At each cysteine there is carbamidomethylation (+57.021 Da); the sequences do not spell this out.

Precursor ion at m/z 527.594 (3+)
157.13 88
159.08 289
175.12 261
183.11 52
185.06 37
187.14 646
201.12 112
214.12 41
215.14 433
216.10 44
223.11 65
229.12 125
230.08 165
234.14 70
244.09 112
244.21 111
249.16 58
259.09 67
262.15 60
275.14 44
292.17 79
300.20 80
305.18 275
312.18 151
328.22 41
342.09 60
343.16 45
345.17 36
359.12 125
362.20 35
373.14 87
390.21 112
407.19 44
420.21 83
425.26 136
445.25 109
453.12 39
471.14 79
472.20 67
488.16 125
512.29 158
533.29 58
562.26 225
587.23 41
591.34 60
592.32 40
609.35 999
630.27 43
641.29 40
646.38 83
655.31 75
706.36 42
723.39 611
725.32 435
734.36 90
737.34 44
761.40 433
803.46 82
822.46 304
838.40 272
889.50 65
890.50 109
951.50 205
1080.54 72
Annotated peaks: 609.35 y5; 723.39 y6; 822.46 y7; 159.08 b2; 305.18 y5 2+; 175.12 y1; 951.50 y8; 230.08 internal-DN; 512.29 y4; 312.18 y2; 425.26 y3; 229.12 internal-ID; 488.16 internal-DNEE; 359.12 internal-DNE; 201.12 internal-SL; 244.09 internal-NE; 373.14 internal-NEE; 655.31 y11 2+; 1080.54 y9; 259.09 internal-EE; 472.20 internal-IDNE; 591.34 y5-H2O; 183.11 internal-SL-H2O; 343.16 internal-IDN; 216.10 internal-NE-CO; 630.27 b6; 706.36 y6-NH3; 214.12 internal-VN; 592.32 y5-NH3; 362.20 y6 2+
Match: SAIDNEEVNPSLHR
Confidence in the match: 99%
Modifications: none | Monoisotopic mass: 1579.7590 Da | Intensity explained: 53% | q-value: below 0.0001 | Protein's organism: Entamoeba histolytica | Residues the ladder does not order: S1-A2, D4-N5
Probable co-eluting peptide: YKDLLDASK (2+, m/z 526.78): 234.14 y2; 292.17 b2; 407.19 b3; 420.21 y4; 533.29 y5; 646.38 y6; 761.40 y7; 889.50 y8

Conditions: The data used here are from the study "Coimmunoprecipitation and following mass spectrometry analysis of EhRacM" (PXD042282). The sample material stems from Entamoeba histolytica HM-1:IMSS. Recorded for this sample: strain: HM-1:IMSS; material: trophozoites; genotype: empty vector (pEhEx-HA mock); treatment: DSP crosslinking; medium: BIS medium; extract: anti-HA co-immunoprecipitation eluate. Proteins were subjected to digestion with trypsin. What were the spectra measured on? Orbitrap Fusion Lumos.